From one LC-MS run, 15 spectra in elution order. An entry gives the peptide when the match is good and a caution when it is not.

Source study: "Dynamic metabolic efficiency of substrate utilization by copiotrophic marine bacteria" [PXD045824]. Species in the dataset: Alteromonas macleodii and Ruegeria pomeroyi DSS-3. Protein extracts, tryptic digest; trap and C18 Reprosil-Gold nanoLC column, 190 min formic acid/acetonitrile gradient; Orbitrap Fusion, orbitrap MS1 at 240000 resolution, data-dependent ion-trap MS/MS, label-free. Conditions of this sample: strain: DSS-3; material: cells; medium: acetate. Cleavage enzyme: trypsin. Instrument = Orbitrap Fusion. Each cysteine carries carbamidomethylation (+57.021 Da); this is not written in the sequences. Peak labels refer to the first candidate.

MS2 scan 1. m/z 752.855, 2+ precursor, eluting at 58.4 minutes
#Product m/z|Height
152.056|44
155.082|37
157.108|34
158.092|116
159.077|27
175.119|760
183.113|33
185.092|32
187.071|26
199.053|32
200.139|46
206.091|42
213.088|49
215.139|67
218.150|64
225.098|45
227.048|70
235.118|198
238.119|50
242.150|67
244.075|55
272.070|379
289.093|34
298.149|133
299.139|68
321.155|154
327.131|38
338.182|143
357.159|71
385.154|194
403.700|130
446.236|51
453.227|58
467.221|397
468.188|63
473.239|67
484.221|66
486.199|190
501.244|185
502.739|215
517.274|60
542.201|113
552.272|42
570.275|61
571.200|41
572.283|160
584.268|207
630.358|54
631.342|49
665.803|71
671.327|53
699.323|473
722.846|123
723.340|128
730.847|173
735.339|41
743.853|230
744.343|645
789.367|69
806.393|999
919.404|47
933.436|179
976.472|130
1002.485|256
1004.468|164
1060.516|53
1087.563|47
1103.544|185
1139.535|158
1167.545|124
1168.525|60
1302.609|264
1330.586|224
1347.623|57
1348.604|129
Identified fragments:
y1+ +R 175.119
y2+ +Y 338.182
y3+ +Y 501.244
y4+ +A 572.283
y6+ +PH 806.393
y6++ 403.700
b2+ +CQ[Ammonia-loss] 272.070
b3+ +L 385.154
b4+ +T 486.199
b6+ +GR 699.323
b8+ +PH 933.436
b8++ 467.221
b9+ +A 1004.468
b9++ 502.739
b10+ +Y 1167.545
b10++ 584.268
b11+ +Y 1330.586
b11++ 665.803
y1-H2O+ 157.108
y1-NH3+ 158.092
y2-NH3+ 321.155
y3-NH3+ 484.221
y6-NH3+ 789.367
y7-NH3++ 473.239
y8-NH3+ 1002.485
y9-NH3+ 1103.544
y9-NH3++ 552.272
b4-H2O+ 468.188
a2+ 244.075
a3+ 357.159
a6+ 671.327
a9+ 976.472
a10+ 1139.535
a11+ 1302.609
precursor-H2O++ 743.853
precursor-NH3++ 744.343
int. TG 159.077
int. LT 215.139
int. PH 235.118
int. YY-CO 299.139
int. YY 327.131
Leading candidate: CQ[Ammonia-loss]LTGRPHAYYR (likely, 70%) / anything else (long shot, 30%)

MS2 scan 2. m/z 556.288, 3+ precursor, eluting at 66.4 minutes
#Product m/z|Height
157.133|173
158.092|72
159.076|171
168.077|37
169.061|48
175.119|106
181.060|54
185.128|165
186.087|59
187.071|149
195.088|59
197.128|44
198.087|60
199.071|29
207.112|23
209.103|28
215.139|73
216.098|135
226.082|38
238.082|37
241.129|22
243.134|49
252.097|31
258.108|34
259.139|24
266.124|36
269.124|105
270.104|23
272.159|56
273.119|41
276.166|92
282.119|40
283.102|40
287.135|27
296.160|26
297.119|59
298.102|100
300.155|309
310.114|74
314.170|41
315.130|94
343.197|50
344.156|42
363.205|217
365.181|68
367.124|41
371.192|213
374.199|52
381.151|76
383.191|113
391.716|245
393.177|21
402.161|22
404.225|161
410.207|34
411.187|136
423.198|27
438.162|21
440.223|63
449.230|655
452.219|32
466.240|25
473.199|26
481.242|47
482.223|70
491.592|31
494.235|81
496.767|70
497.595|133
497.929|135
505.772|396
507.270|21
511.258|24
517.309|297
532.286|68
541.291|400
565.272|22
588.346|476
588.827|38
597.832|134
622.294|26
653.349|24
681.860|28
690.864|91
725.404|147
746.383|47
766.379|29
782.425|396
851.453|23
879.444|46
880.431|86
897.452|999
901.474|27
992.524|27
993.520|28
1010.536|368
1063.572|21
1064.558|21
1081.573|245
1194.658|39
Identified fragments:
y1+ +R 175.119
y2+ +T 276.166
y3+ +Q 404.225
y4+ +L 517.309
y5+ +A 588.346
y6+ +H 725.404
y6++ 363.205
y7+ +G 782.425
y7++ 391.716
y8+ +N[Deamidated] 897.452
y8++ 449.230
y9+ +L 1010.536
y9++ 505.772
y10+ +A 1081.573
y10++ 541.291
y11+ +I 1194.658
y11++ 597.832
y13++ +GE 690.864
b2+ +AS 159.076
b3+ +Q 287.135
b4+ +G 344.156
b5+ +E 473.199
y1-NH3+ 158.092
y8-H2O+ 879.444
y8-NH3+ 880.431
y8-H2O++ 440.223
y9-H2O+ 992.524
y9-H2O++ 496.767
y10-H2O+ 1063.572
y10-H2O++ 532.286
y11-H2O++ 588.827
y12-H2O++ 653.349
y13-H2O++ 681.860
y14-NH3++ 746.383
b3-H2O+ 269.124
a3+ 259.139
int. IA-CO 157.133
int. GE-H2O 169.061
int. IA 185.128
int. QG 186.087
int. GE 187.071
int. GH 195.088
int. SQ-H2O 198.087
int. HA 209.103
int. EI-CO 215.139
int. SQ 216.098
int. EI 243.134
int. GHA 266.124
int. SQG 273.119
int. EIA-H2O 296.160
int. QGE-H2O 297.119
int. GEI 300.155
int. N[Deamidated]GH 310.114
int. EIA 314.170
int. QGE 315.130
int. LQT 343.197
int. GEIA 371.192
int. N[Deamidated]GHA 381.151
int. SQGE 402.161
int. LN[Deamidated]GH 423.198
y9-H2O+ iso1 993.520
Leading candidate: ASQGEIALN[Deamidated]GHALQTR (near certain, 99%)

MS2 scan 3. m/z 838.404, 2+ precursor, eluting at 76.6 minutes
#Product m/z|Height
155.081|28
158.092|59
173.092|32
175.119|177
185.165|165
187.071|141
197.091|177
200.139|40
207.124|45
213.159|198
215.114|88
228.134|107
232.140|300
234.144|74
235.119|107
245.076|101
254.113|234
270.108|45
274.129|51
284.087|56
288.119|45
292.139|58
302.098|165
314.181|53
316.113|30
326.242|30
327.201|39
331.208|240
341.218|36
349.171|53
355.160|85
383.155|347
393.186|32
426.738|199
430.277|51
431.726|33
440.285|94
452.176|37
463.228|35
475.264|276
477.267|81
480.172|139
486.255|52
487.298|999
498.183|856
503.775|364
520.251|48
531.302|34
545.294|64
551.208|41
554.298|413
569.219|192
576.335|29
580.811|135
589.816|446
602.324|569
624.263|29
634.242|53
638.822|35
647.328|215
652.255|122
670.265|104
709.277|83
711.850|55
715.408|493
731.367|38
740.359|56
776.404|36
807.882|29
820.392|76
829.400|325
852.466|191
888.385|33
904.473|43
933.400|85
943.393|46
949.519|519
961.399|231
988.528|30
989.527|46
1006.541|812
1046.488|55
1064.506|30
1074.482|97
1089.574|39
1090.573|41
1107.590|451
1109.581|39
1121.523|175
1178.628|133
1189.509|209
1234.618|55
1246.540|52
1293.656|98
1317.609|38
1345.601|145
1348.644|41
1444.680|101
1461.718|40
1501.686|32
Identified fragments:
y1+ +R 175.119
y2+ +G 232.140
y3+ +V 331.208
y4+ +V 430.277
y5+ +G 487.298
y6+ +D 602.324
y7+ +L 715.408
y8+ +H 852.466
y8++ 426.738
y9+ +P 949.519
y9++ 475.264
y10+ +G 1006.541
y10++ 503.775
y11+ +T 1107.590
y11++ 554.298
y12+ +A 1178.628
y12++ 589.816
y13+ +D 1293.656
y13++ 647.328
y14++ +E 711.850
y15++ +G 740.359
b2+ +VN[Ammonia-loss] 197.091
b3+ +G 254.113
b4+ +E 383.155
b5+ +D 498.183
b6+ +A 569.219
b7+ +T 670.265
b10+ +GPH 961.399
b11+ +L 1074.482
b12+ +D 1189.509
b13+ +G 1246.540
b14+ +V 1345.601
b15+ +V 1444.680
b16+ +G 1501.686
y1-NH3+ 158.092
y2-NH3+ 215.114
y3-NH3+ 314.181
y10-H2O+ 988.528
y11-H2O+ 1089.574
y11-H2O++ 545.294
y12-H2O++ 580.811
y13-NH3++ 638.822
y15-H2O+ 1461.718
b5-H2O+ 480.172
b6-H2O+ 551.208
b7-H2O+ 652.255
b8-H2O+ 709.277
b10-H2O+ 943.393
a4+ 355.160
a10+ 933.400
a11+ 1046.488
a14+ 1317.609
precursor-H2O++ 829.400
int. GP 155.081
int. AT 173.092
int. GE 187.071
int. PH-CO 207.124
int. PH 235.119
int. ED 245.076
int. DAT-H2O 270.108
int. N[Ammonia-loss]GE 284.087
int. DAT 288.119
int. GPH 292.139
int. GED 302.098
int. EDA 316.113
int. TGPH 393.186
int. PHLD 463.228
int. PHLDG 520.251
y11-H2O+ iso1 1090.573
Leading candidate: VN[Ammonia-loss]GEDATGPHLDGVVGR (likely, 75%) / anything else (long shot, 25%)

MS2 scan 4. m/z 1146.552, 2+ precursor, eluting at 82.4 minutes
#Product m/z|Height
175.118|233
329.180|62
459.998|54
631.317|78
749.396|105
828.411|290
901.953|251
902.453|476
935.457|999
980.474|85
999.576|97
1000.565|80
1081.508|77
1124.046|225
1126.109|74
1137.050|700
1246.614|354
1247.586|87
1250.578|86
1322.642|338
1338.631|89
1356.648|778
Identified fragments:
y1+ +R 175.118
y7+ 749.396
y9+ +GE 935.457
y12+ +PVD 1246.614
y17++ 901.953
b12+ 1356.648
y6-NH3+ 631.317
b12-H2O+ 1338.631
precursor-H2O++ 1137.050
y17++ iso1 902.453
Leading candidate: EMIDRGETIPVDGETPGTFAR selected as M+1 (very likely, 90%)

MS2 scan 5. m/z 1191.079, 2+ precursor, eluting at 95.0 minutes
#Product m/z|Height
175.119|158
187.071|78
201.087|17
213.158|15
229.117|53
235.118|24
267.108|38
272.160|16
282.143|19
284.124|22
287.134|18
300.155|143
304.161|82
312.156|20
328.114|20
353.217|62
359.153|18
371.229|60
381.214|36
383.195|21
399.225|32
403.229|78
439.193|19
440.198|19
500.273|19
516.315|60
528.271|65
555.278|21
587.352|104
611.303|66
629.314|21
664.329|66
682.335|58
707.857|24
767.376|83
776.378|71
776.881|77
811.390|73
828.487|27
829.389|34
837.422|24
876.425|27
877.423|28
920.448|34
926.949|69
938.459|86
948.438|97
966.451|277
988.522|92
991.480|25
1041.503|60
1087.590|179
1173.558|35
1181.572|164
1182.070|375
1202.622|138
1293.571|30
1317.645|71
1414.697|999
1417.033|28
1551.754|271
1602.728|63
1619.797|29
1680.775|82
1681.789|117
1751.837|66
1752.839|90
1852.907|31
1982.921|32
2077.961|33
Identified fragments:
y1+ +R 175.119
y2+ +E 304.161
y3+ +V 403.229
y4+ +L 516.315
y5+ +A 587.352
y7+ +QI 828.487
y8+ +C 988.522
y9+ +V 1087.590
y10+ +D 1202.622
y11+ +D 1317.645
y12+ +P 1414.697
y12++ 707.857
y13+ +H 1551.754
y13++ 776.378
y14+ +E 1680.775
y15+ +A 1751.837
y15++ 876.425
y16+ +T 1852.907
y16++ 926.949
y17++ +E 991.480
b2+ +EG 187.071
b3+ +L 300.155
b4+ +V 399.225
b5+ +E 528.271
b6+ +T 629.314
b8+ +AE 829.389
b9+ +H 966.451
b12+ +PDD 1293.571
y2-NH3+ 287.134
y13-H2O++ 767.376
b3-H2O+ 282.143
b4-H2O+ 381.214
b6-H2O+ 611.303
b7-H2O+ 682.335
b8-H2O+ 811.390
b9-H2O+ 948.438
a3+ 272.160
a4+ 371.229
a5+ 500.273
a9+ 938.459
precursor-H2O++ 1181.572
precursor-NH3++ 1182.070
int. AE 201.087
int. LV 213.158
int. VE 229.117
int. HP 235.118
int. EH 267.108
int. PDD 328.114
int. TAEH 439.193
y13++ iso1 776.881
y14+ iso1 1681.789
y15+ iso1 1752.839
Leading candidate: EGLVETAEHPDDVCQIALVER selected as M+1 (near certain, 99%)

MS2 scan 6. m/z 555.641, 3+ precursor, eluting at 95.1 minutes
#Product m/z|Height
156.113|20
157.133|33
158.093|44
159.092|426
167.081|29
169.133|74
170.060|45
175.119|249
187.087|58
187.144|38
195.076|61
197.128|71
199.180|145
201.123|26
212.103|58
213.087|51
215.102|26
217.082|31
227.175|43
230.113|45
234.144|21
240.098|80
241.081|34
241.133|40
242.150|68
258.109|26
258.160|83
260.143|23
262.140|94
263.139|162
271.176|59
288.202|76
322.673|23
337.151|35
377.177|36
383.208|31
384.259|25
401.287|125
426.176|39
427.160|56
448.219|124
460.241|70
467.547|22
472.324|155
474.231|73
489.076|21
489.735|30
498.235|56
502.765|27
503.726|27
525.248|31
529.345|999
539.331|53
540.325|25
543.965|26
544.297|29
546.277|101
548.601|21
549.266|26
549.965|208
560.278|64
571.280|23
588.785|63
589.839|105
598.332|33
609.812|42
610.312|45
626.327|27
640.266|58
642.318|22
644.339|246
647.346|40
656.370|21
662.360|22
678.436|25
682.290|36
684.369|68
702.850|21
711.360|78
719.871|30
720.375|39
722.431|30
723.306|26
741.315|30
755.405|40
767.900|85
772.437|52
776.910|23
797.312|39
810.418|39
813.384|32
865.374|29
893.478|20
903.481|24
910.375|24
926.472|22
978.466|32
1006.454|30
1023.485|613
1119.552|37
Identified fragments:
y1+ +R 175.119
y2+ +L 288.202
y3+ +L 401.287
y4+ +A 472.324
y5+ +G 529.345
y13++ 662.360
y14++ +D 719.871
b2+ +LL 227.175
b6+ 684.369
b7+ +A 755.405
b10+ +GD[Dehydrated]N 1023.485
y1-NH3+ 158.093
y2-NH3+ 271.176
y3-NH3+ 384.259
y9-NH3+ 893.478
y14-NH3++ 711.360
y15-NH3++ 767.900
b10-NH3+ 1006.454
b11-NH3+ 1119.552
b11-NH3++ 560.278
b12-NH3++ 588.785
a2+ 199.180
a6+ 656.370
precursor-NH3+++ 549.965
int. GEA-H2O 240.098
int. IGA 242.150
int. GEA 258.109
y14++ iso1 720.375
Leading candidate: LLDRGEAGD[Dehydrated]NIGALLR (very likely, 85%) / anything else (long shot, 15%)

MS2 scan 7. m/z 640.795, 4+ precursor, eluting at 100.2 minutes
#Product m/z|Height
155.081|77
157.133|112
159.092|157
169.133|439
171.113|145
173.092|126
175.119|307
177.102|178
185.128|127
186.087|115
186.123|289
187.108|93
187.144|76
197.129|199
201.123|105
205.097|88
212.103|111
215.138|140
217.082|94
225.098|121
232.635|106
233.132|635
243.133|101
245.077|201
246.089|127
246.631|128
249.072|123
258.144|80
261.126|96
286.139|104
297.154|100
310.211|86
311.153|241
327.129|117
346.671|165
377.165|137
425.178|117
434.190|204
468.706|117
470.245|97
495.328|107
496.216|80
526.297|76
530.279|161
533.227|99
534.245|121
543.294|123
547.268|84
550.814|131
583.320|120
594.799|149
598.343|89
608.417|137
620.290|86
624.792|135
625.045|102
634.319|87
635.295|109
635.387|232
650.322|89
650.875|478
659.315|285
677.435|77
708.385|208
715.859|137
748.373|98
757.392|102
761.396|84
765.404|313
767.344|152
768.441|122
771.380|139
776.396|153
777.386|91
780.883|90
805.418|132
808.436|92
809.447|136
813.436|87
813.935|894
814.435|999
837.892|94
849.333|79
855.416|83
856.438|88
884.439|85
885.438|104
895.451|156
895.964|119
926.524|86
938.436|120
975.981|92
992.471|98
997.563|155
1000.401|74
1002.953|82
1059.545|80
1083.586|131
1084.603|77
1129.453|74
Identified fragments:
y2+ +DD 249.072
y3+ +K 377.165
y4+ +G 434.190
y5+ +L 547.268
y9+ 1059.545
y9++ 530.279
y10++ +E 594.799
y11++ +E 659.315
y12++ +L 715.859
y14++ +DE 837.892
b2+ +M[Oxidation]I 261.126
b9+ 1000.401
b10+ +E 1129.453
y11-H2O++ 650.322
y13-H2O++ 771.380
b2-CH4SO+ 197.129
a2+ 233.132
Leading candidate: M[Oxidation]IASHEAEDELEEVREQLGKDD selected as M+1 (near certain, 99%)

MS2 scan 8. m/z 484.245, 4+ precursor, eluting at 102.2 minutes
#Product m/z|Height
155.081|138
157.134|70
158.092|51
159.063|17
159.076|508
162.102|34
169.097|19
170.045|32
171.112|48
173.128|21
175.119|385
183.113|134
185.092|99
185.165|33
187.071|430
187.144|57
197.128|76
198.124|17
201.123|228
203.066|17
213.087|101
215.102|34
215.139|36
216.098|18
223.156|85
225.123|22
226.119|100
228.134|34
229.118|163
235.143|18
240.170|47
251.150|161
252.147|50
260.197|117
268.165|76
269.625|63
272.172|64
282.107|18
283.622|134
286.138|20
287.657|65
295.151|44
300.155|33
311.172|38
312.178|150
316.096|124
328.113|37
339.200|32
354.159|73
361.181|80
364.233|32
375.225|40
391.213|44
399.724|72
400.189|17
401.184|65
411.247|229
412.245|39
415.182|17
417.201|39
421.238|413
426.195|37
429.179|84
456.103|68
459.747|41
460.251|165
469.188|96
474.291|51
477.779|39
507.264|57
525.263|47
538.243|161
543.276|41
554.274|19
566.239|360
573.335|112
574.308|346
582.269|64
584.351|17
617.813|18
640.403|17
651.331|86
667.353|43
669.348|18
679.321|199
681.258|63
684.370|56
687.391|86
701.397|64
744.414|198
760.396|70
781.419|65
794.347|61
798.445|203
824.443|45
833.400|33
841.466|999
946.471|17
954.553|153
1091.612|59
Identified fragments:
y1+ +R 175.119
y2+ +H 312.178
y3+ +V 411.247
y4+ +Y 574.308
y4++ 287.657
y5+ +I 687.391
y6+ +G 744.414
y7+ +P 841.466
y7++ 421.238
y8+ +L 954.553
y8++ 477.779
y9+ +H 1091.612
y1-NH3+ 158.092
y2-NH3+ 295.151
y7-NH3+ 824.443
b2-H2O+ 225.123
b9-H2O++ 538.243
a2+ 215.139
int. LPG 268.165
int. DPD 328.113
int. IHL 364.233
int. PGIYVH 667.353
Leading candidate: ELDPDCIHLPGIYVHR (near certain, 99%)

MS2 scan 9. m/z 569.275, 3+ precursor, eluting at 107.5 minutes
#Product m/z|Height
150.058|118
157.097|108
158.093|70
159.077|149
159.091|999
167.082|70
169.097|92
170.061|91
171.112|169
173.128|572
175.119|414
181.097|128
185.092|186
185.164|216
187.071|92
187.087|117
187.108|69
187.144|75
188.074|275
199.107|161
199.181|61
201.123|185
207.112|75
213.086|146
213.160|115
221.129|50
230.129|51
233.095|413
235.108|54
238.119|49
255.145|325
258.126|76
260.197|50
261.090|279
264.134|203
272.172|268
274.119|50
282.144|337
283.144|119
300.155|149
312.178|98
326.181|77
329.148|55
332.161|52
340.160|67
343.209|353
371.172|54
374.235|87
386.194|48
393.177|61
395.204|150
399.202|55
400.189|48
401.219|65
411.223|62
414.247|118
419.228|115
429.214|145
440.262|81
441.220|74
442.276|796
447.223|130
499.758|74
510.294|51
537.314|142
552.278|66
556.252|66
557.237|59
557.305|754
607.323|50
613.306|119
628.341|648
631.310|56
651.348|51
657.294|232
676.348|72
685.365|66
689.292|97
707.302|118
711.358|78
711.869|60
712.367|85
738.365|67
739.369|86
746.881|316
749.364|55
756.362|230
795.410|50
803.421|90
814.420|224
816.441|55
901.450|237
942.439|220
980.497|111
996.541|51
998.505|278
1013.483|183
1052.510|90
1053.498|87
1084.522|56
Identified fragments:
y1+ +R 175.119
y2+ +P 272.172
y3+ +A 343.209
y4+ +V 442.276
y5+ +D 557.305
y6+ +A 628.341
y7+ +W 814.420
y8+ +S 901.450
y9+ +P 998.505
y9++ 499.758
b2+ +ME 261.090
b6+ 707.302
y1-NH3+ 158.093
y2-NH3+ 255.145
y3-NH3+ 326.181
y7-NH3++ 399.202
y9-H2O+ 980.497
b6-H2O+ 689.292
a2+ 233.095
int. PS-CO 157.097
int. AD-CO 159.077
int. PS-H2O 167.082
int. AP 169.097
int. VA 171.112
int. PT-H2O 181.097
int. PS 185.092
int. AD 187.071
int. PT 199.107
int. WA-CO 230.129
int. WA 258.126
int. SW 274.119
int. PTT-H2O 282.144
int. PTT 300.155
int. FPS 332.161
int. PSW 371.172
int. PTTF 447.223
int. PSWAD 557.237
int. PTTFPS 631.310
W immonium 159.091
Leading candidate: MEPTTFPSWADVAPR selected as M+1 (near certain, 99%)

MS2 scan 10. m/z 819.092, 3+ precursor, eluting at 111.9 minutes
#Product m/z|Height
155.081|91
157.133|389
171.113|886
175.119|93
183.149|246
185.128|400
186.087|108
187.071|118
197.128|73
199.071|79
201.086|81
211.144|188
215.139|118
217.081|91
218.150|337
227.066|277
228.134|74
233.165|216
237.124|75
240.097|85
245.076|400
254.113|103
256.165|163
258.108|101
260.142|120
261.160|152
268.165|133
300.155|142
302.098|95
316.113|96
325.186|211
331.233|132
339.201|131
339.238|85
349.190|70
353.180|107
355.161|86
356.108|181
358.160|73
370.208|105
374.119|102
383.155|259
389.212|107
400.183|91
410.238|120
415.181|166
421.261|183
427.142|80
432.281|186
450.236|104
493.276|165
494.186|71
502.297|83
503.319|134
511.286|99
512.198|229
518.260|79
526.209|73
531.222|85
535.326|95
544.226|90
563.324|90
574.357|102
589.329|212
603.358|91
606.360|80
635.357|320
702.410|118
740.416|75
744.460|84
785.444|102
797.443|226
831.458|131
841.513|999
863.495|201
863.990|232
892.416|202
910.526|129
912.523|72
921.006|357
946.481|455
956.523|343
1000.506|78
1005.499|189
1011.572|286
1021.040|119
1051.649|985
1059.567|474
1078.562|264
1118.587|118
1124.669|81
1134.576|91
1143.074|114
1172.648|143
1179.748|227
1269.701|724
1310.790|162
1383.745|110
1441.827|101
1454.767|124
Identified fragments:
y2+ +AK 218.150
y3+ +L 331.233
y4+ +T 432.281
y5+ +A 503.319
y6+ +A 574.357
y8+ +GL 744.460
y9+ +P 841.513
y9++ 421.261
y11+ +PI 1051.649
y12+ +K 1179.748
y13+ +M 1310.790
y14+ +M 1441.827
y15++ +Q 785.444
y17++ +GV 863.495
y18++ +N[Deamidated] 921.006
y19++ +A 956.523
y20++ +E 1021.040
y21++ +D 1078.562
y22++ +E 1143.074
b2+ +GL 171.113
b3+ +E 300.155
b4+ +D 415.181
b5+ +E 544.226
y22-NH3++ 1134.576
b5-H2O+ 526.209
int. LAA 256.165
int. IPG 268.165
int. DEA 316.113
int. PGLA 339.201
int. KPI 339.238
int. EDE-H2O 356.108
int. LED 358.160
int. EDE 374.119
int. N[Deamidated]GVQ 400.183
int. PGLAA 410.238
int. PGLAAT 511.286
y17++ iso1 863.990
Leading candidate: GLEDEAN[Deamidated]GVQMMKPIPGLAATLAK (very likely, 95%)

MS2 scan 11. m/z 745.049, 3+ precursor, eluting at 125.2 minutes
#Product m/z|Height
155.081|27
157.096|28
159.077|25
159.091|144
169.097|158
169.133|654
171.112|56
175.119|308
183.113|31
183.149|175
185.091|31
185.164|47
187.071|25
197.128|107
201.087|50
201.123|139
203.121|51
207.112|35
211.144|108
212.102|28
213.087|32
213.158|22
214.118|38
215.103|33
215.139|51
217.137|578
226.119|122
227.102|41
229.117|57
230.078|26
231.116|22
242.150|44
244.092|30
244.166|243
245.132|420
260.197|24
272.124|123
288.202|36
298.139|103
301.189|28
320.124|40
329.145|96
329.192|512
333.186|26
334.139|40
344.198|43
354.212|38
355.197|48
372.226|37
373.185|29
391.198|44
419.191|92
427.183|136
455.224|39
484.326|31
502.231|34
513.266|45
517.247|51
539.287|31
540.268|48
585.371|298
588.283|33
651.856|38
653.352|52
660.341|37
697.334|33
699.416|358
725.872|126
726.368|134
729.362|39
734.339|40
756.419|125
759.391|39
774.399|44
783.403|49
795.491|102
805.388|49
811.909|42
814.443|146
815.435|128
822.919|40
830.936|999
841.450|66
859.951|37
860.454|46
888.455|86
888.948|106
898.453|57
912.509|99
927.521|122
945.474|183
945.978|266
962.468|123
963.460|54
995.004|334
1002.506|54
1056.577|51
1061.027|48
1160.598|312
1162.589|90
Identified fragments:
y1+ +R 175.119
y2+ +L 288.202
y5+ +PSL 585.371
y6+ +N 699.416
y7+ +D 814.443
y8+ +I 927.521
y13++ 725.872
y15++ +PL 830.936
y16++ +D 888.455
y17++ +N 945.474
y18++ +V 995.004
b2+ +LM 245.132
b3+ +V 344.198
b7+ 783.403
a2+ 217.137
int. PAG 226.119
int. VND 329.145
int. PAGF 373.185
y13++ iso1 726.368
y17++ iso1 945.978
Leading candidate: LMVNDPLPAGFEIDNPSLLR, carrying a sodium ion in place of a proton (+21.982 Da) at an undetermined site (very likely, 90%)

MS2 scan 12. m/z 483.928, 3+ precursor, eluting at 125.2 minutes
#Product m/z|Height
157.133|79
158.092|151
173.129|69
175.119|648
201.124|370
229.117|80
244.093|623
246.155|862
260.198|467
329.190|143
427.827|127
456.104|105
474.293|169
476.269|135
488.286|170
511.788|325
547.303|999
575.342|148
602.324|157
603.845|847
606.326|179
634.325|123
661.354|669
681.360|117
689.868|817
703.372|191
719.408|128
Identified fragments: none made
Leading candidate: no reliable match

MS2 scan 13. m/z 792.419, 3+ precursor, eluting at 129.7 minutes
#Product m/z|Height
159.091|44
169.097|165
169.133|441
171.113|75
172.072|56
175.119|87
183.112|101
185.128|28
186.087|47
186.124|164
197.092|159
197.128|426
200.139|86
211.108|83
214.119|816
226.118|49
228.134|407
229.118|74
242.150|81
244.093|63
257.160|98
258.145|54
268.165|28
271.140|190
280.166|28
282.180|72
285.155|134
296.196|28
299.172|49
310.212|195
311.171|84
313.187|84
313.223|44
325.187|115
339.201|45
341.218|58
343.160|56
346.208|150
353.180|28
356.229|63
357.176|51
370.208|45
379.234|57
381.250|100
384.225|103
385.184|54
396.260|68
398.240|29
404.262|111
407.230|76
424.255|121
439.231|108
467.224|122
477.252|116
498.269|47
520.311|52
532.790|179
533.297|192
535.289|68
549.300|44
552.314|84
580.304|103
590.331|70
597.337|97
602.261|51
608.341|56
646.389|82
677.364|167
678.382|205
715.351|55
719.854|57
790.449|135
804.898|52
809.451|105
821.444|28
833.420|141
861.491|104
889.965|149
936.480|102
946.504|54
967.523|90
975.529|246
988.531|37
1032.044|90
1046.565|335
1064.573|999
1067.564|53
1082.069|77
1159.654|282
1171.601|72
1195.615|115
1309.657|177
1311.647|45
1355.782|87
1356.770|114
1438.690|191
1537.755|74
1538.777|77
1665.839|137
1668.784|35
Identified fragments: none made
Leading candidate: not identified

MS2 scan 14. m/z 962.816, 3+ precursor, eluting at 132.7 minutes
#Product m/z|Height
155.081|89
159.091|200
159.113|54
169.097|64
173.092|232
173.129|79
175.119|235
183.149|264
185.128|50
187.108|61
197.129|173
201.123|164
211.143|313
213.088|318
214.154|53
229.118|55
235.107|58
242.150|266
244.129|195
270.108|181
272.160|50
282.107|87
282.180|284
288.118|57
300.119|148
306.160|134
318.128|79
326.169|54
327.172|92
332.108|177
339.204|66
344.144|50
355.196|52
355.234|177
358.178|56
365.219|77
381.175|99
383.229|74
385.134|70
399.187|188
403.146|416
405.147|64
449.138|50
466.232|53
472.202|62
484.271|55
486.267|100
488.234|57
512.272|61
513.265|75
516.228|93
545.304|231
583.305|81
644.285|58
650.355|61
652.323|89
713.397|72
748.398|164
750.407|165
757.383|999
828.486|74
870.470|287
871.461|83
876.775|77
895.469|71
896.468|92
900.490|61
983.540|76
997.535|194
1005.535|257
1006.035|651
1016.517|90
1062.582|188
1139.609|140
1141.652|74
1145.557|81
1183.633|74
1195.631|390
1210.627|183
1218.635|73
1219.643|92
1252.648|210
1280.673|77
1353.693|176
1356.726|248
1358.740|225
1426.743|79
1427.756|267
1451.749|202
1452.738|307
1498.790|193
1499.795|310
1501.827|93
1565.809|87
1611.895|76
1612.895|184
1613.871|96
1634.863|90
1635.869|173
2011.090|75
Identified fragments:
y1+ +R 175.119
y5+ 545.304
y7+ +PD 757.383
y8+ +L 870.470
y9+ +L 983.540
y11+ +PD 1195.631
y12+ +G 1252.648
y13+ +T 1353.693
y16+ +PLA 1634.863
b2+ +MW 318.128
b2-H2O+ 300.119
int. GPD 270.108
int. VTA 272.160
int. PLA 282.180
int. PDL 326.169
int. DVE 344.144
int. PLAT 383.229
W immonium 159.091
y16+ iso1 1635.869
Leading candidate: MWLDM[Oxidation]EGVTAVPLATGPDLLPDVEAAR selected as M+3 (very likely, 85%) / anything else (long shot, 15%)

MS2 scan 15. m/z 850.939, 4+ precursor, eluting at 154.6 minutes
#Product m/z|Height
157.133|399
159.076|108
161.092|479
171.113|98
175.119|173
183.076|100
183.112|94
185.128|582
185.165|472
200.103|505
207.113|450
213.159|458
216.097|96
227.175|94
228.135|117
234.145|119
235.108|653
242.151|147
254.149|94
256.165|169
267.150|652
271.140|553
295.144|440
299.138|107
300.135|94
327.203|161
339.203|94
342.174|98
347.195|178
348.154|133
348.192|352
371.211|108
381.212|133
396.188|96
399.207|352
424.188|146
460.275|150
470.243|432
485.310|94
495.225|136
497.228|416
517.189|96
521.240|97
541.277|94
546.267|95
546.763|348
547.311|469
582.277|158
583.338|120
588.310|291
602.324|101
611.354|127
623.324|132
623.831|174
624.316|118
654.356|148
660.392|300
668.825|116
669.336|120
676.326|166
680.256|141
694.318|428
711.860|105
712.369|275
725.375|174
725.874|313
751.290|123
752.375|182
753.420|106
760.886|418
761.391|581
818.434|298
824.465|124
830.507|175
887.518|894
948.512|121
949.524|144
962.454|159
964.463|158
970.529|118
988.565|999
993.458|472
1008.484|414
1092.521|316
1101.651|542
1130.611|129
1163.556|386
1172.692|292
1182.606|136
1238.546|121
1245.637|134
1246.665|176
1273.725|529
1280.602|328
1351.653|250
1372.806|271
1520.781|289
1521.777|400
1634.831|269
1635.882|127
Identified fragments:
y3+ +AEK 347.195
y4+ +L 460.275
y5+ +S 547.311
y6+ +I 660.392
y8+ +GL 830.507
y9+ +G 887.518
y10+ +T 988.565
y11+ +I 1101.651
y12+ +A 1172.692
y13+ +T 1273.725
y14+ +V 1372.806
b2+ +FF 295.144
b3+ +E 424.188
b4+ +A 495.225
b6+ +AQ 694.318
b9+ +PMA 993.458
b10+ +V 1092.521
b11+ +A 1163.556
a2+ 267.150
a3+ 396.188
int. ASG 216.097
int. GGL 228.135
int. AVA 242.151
int. AIA 256.165
int. AAQ 271.140
int. FEA 348.154
int. PMAV 399.207
int. PMAVA 470.243
Leading candidate: FFEAAQPMAVAIASGDADYAVTAITGGLISLAEK selected as M+2 (near certain, 99%)